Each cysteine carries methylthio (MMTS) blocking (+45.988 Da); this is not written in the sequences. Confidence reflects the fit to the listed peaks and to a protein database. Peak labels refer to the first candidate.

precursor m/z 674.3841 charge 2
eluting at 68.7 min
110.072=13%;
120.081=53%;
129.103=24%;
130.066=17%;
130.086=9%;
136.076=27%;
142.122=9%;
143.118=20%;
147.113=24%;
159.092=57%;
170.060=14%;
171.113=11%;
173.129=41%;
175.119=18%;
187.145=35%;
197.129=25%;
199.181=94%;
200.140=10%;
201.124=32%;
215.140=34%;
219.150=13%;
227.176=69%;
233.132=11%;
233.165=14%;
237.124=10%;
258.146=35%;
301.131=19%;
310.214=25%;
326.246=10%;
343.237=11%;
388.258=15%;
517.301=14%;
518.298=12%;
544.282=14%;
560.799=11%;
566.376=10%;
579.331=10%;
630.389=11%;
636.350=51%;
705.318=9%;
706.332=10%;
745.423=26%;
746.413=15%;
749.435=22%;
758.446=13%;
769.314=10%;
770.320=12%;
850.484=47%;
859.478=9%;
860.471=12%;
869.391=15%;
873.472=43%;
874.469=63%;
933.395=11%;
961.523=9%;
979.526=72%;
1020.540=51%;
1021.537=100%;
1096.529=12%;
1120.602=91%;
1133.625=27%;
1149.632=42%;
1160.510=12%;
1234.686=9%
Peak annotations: {"120.081": "imm. F", "129.103": "y1-H2O", "130.086": "y1-NH3", "147.113": "y1", "187.145": "a2", "197.129": "b2-H2O", "215.140": "b2", "258.146": "y2-NH3", "310.214": "b3-H2O", "388.258": "y3", "517.301": "y4", "630.389": "y5", "758.446": "y6", "873.472": "y7", "1020.540": "y8", "1133.625": "y9", "1234.686": "y10"}
Suggested sequence: LTLFDQLELQK
Confidence: probable, 90%
Could also be: none
Modified residues: none | Calculated monoisotopic mass: 1346.7446 Da | Error: +6.7 ppm | Explained intensity: 27% | Backbone bonds with an ion: 9 of 10 | Measured neutral mass: 1346.754 Da

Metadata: The sample originates from Saccharomyces cerevisiae. Experimental condition: material: mitochondria; method: Orbitrap Exploris 480, DDA positive mode. Cleaved with trypsin.